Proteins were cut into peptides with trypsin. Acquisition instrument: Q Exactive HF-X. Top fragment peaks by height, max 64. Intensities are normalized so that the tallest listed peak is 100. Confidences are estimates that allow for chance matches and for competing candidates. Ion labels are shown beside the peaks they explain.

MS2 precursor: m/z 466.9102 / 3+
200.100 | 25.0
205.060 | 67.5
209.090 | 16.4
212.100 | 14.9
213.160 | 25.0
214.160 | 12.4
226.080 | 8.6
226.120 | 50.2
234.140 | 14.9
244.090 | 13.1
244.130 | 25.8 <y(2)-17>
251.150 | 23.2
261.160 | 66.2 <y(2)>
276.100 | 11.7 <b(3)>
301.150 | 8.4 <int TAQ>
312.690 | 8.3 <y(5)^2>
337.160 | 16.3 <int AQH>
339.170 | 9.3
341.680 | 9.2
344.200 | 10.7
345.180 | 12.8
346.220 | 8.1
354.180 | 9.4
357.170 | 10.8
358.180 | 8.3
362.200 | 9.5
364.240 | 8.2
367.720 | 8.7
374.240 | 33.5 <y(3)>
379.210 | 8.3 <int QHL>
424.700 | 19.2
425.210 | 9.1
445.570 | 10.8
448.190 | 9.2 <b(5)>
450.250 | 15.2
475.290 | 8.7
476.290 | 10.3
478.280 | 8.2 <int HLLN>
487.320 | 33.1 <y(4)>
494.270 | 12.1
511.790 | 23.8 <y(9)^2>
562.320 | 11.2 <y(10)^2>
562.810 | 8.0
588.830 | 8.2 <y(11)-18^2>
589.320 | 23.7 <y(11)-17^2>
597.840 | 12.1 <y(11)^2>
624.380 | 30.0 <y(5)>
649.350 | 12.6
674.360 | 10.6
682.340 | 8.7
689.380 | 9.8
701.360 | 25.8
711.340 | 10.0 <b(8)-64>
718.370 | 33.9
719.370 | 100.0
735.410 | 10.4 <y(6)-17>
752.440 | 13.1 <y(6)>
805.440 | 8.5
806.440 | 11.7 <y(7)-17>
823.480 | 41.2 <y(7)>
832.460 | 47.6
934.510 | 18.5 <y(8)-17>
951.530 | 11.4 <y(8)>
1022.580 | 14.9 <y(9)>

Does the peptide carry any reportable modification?
Yes. Modification(s): oxidation on M2.

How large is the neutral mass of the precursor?
1397.709 Da, from (m/z − 1.00728) × 3.

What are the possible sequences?
GM(ox)ATAQAQHLLNK
Confidence in the match: almost certain